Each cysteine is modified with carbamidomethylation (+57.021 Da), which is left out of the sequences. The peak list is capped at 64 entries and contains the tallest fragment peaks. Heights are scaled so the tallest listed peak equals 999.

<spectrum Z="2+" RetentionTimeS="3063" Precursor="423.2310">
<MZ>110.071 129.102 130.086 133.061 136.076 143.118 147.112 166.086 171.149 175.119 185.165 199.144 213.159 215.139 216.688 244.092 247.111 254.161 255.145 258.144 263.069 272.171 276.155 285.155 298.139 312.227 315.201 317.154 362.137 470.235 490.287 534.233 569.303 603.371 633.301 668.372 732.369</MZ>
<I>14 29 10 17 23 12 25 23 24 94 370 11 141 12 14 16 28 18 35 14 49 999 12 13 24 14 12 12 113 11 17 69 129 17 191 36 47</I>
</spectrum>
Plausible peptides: {"LVVM[+15.9949]DPR": 0.50, "IVVM[+15.9949]DPR": 0.50}
Mass alone cannot separate the I and L versions.
Assignments, taking the likeliest candidate: 171.15 (int. VV-CO) | 175.12 (y1) | 185.17 (a2) | 199.14 (int. VV) | 213.16 (b2) | 247.11 (int. VM[+15.9949]) | 254.16 (y2-H2O) | 255.15 (y2-NH3) | 263.07 (int. M[+15.9949]D) | 272.17 (y2) | 285.16 (y5-CH4SO^2) | 312.23 (b3) | 317.15 (y5^2) | 362.14 (int. VM[+15.9949]D) | 470.24 (y4-CH4SO) | 534.23 (y4) | 569.30 (y5-CH4SO) | 633.30 (y5) | 668.37 (y6-CH4SO) | 732.37 (y6)

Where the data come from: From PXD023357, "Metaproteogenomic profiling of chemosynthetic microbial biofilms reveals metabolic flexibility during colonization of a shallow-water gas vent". Experimental condition: organism: microbial mat metagenome (Epsilon- and Gammaproteobacteria); material: filamentous microbial biofilm; setting: shallow-water marine gas vent, about 3 m depth; extract: total protein, Laemmli buffer and urea, in-gel trypsin digest; method: label-free nanoLC-MS/MS, C18, Q Exactive HF, data-dependent acquisition. Cleavage enzyme: trypsin.